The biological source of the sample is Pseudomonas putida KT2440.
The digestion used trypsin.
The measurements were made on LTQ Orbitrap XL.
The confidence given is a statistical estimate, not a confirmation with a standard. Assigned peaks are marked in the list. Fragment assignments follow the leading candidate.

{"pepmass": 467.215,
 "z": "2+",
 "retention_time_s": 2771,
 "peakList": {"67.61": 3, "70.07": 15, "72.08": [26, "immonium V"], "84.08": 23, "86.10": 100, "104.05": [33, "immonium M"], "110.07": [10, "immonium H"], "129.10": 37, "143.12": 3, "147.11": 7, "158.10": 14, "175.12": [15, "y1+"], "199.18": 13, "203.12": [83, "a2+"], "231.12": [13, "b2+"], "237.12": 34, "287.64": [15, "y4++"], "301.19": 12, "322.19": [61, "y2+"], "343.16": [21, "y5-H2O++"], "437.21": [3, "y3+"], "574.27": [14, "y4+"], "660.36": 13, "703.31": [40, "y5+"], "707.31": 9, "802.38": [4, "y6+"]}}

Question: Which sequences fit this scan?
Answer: MVEHDFR
Certainty: 99%
Other contenders: none found

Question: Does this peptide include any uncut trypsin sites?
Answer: No site was missed.

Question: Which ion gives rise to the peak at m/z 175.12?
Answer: Ion: y1+. m/z: 175.12. Corresponds to the last residue (R), charge 1+.